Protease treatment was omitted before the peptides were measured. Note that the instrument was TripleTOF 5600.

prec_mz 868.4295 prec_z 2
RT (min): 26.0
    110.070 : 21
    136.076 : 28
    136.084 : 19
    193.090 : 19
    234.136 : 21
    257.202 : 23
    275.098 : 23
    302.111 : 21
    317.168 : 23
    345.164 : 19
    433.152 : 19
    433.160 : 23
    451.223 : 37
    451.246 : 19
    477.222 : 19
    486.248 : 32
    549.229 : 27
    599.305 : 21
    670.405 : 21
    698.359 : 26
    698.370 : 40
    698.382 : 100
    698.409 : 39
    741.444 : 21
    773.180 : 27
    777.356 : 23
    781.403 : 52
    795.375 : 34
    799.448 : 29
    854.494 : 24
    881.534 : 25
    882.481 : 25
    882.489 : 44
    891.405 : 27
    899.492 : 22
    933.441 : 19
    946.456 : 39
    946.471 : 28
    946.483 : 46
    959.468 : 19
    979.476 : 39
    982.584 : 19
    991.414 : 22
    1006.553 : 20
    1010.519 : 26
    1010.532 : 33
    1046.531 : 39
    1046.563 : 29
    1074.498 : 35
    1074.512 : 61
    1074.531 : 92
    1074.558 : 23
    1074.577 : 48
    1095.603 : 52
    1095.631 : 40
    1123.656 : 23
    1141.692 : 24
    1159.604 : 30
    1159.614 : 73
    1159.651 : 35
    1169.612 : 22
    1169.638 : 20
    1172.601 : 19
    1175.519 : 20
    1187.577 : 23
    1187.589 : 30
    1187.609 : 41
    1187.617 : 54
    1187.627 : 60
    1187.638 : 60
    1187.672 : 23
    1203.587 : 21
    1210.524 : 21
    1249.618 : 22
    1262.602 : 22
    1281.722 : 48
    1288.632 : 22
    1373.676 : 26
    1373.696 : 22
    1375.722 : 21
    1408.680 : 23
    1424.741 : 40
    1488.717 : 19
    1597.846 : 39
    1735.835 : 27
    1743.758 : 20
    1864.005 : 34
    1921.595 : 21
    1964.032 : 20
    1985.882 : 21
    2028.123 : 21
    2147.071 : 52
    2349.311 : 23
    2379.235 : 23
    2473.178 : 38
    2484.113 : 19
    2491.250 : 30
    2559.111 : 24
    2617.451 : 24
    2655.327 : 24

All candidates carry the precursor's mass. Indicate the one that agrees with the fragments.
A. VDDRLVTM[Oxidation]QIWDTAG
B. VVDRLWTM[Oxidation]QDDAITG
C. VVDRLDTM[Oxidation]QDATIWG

Candidate A.

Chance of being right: 0.99
Peak labels: y5 549.229 | b5 599.305 | b6 698.382 | b7-H2O 781.403 | b13^2+ 795.375 | b7 799.448 | b8-CH4SO 882.481 | b8 946.471 | b9-CH4SO 1010.532 | a9 1046.531 | b9 1074.531 | a10 1159.614 | b10-H2O 1169.612 | b10 1187.609 | b11 1373.696 | b12 1488.717 | precursor 1735.835